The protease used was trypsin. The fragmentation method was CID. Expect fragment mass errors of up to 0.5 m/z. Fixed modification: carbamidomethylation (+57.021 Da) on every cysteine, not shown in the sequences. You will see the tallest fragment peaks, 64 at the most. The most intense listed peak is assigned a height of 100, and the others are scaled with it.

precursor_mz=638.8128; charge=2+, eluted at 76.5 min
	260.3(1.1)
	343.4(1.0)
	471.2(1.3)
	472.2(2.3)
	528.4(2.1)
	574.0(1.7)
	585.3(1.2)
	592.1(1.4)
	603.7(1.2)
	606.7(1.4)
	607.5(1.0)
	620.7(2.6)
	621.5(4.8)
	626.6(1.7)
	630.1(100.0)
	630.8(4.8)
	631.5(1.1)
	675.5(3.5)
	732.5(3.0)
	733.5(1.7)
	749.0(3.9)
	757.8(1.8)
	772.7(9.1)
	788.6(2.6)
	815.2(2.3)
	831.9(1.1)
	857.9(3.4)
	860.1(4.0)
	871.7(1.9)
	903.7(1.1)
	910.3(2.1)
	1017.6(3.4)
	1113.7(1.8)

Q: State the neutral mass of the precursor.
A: The expression (m/z − 1.00728) × 2 evaluates to 1275.611 Da.

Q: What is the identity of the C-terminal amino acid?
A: Residue: lysine (K).

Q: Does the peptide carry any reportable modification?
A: None to report.

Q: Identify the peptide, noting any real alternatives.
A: QMNDLFMHLK (near certain)

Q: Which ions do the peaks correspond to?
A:
471.2 → b_4-H2O
472.2 → b_4-NH3
528.4 → y_4
630.1 → precursor-H2O++
675.5 → y_5
732.5 → b_6-NH3
733.5 → b_6-NH3 M+1
788.6 → y_6

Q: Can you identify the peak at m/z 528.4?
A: m/z 528.4 is y_4: the last 4 residues (MHLK), charge 1+.

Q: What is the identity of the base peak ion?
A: m/z 630.1 is labelled precursor-H2O++, which refers to the whole peptide after loss of water.

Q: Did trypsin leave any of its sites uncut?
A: There are none.